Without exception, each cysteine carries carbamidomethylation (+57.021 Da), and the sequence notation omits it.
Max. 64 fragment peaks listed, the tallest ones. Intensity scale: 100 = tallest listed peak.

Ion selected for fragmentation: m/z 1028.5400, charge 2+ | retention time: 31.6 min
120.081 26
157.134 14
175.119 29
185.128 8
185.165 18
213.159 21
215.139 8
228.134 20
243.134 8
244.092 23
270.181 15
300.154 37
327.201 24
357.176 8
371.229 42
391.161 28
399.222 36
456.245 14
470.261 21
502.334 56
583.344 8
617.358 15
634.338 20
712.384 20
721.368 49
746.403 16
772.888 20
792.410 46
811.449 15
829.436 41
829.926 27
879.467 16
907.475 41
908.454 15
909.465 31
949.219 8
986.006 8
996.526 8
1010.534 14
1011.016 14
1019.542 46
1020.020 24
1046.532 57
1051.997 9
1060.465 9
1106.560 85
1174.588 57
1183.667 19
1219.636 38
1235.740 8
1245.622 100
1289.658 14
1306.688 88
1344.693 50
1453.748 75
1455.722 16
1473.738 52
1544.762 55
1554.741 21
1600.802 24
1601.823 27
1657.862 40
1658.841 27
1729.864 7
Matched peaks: y1 +R = 175.12; y4 +TLI = 502.33; y5 +D = 617.36; y6 +Q[Deamidated] = 746.40; y7 +Y = 909.47; y8 +H = 1046.53; y9 +Q = 1174.59; y10 +A = 1245.62; y11 +V = 1344.69; y12 +E = 1473.74; y13 +A = 1544.76; y13++ = 772.89; y14 +L = 1657.86; y14++ = 829.44; y16++ +GV = 907.48; b2 +LE = 243.13; b3 +G = 300.15; b4 +V = 399.22; b6 +LA = 583.34; b7 +E = 712.38; b8 +V = 811.45; b10 +AQ = 1010.53; b14 = 1554.74; y12-H2O = 1455.72; a2 = 215.14; a4 = 371.23; prec-H2O++ = 1019.54; prec-NH3++ = 1020.02; LA-CO internal = 157.13; LA internal = 185.13; VL-CO internal = 185.17; VL internal = 213.16; GVL internal = 270.18
Candidates:
- LEGVLAEVAQHYQ[Deamidated]DTLIR [very strong, 99%]
PTMs: deamidation on Q13; Chemical formula: C91H146N24O30; Monoisotopic mass: 2055.0637 Da; Precursor mass error: +0.9 ppm; Source protein: Ras GTPase-activating-like protein IQGAP1 (IQGAP1, P46940)

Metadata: Species sampled: Homo sapiens. Experimental condition: run type: fraction series; strain: HEK293; material: cells; fraction: 09. The enzyme used for digestion was trypsin. The data were collected using HCD fragmentation.